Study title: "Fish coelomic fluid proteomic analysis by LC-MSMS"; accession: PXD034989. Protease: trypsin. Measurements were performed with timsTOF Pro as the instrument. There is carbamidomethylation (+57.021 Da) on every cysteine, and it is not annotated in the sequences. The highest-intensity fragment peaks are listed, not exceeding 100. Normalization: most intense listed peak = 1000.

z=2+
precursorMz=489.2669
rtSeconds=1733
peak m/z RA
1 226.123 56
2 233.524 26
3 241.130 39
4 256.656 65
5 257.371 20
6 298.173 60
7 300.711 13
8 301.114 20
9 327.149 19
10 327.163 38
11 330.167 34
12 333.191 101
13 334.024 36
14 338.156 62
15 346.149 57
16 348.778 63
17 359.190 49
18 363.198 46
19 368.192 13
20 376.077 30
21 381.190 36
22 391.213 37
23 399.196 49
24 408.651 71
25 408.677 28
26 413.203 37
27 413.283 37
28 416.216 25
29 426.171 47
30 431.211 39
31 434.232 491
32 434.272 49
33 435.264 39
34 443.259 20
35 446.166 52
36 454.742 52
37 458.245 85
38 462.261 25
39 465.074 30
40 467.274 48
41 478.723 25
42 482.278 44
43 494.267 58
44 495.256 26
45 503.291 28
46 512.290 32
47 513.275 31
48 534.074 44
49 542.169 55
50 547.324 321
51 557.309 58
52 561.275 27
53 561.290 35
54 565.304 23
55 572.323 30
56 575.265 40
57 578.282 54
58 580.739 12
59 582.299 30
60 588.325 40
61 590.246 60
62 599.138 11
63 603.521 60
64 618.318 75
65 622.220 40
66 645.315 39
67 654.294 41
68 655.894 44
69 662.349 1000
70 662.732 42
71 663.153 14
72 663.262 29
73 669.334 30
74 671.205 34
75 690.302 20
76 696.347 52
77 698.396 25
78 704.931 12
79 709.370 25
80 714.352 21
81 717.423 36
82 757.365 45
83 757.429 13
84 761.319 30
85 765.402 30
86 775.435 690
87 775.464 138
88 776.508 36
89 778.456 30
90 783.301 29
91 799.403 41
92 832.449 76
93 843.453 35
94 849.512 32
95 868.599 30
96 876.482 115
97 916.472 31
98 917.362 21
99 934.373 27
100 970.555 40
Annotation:
298.173 b3-18
330.167 int(TLD)
333.191 y3
413.203 b4-18
431.211 b4
434.232 y4
547.324 y5
645.315 y6-17
662.349 y6
757.429 y7-18
775.435 y7
876.482 y8
Ranked matches:
1) TTLDITTGR | 0.99
Modified residues: none; Formula: C40H72N12O16; Theoretical neutral mass: 976.5189 Da; Error: +0.3 ppm; Matched intensity: 46%